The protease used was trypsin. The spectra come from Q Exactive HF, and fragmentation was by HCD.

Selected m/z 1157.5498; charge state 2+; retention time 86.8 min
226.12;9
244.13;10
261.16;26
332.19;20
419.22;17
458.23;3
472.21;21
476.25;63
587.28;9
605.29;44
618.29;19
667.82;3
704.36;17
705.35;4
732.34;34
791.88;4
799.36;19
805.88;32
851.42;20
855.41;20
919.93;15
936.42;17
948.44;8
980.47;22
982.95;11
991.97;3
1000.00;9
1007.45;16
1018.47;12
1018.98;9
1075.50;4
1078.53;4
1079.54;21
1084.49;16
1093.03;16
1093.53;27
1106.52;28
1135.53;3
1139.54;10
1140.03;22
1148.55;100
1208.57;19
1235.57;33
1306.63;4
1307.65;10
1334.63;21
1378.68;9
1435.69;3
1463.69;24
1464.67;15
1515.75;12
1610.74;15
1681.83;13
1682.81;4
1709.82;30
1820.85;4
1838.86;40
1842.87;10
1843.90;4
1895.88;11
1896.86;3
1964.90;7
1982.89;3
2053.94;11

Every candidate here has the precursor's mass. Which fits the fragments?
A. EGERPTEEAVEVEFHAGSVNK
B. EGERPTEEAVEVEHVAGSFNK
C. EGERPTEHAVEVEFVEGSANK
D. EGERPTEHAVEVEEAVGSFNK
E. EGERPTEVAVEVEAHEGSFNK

Option C: EGERPTEHAVEVEFVEGSANK.

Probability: 0.99
Matched peaks: 244.13: y2-NH3; 261.16: y2; 332.19: y3; 419.22: y4; 458.23: y5-H2O; 472.21: b4; 476.25: y5; 587.28: y6-H2O; 605.29: y6; 618.29: b11++; 667.82: b12++; 704.36: y7; 732.34: b13++; 799.36: b7; 805.88: b14++; 851.42: y8; 855.41: b15++; 919.93: b16++; 936.42: b8; 948.44: b17++; 980.47: y9; 982.95: b18-H2O++; 1000.00: y18++; 1007.45: b9; 1018.47: b19-H2O++; 1075.50: b20-H2O++; 1078.53: a10; 1079.54: y10; 1084.49: b20++; 1093.03: y20++; 1093.53: y20++ isotope; 1106.52: b10; 1148.55: precursor-H2O++; 1208.57: y11; 1235.57: b11; 1306.63: a12; 1307.65: y12; 1334.63: b12; 1378.68: y13; 1463.69: b13; 1515.75: y14; 1610.74: b14; 1709.82: b15; 1820.85: b16-H2O; 1838.86: b16; 1842.87: y17; 1895.88: b17; 1964.90: b18-H2O; 1982.89: b18; 2053.94: b19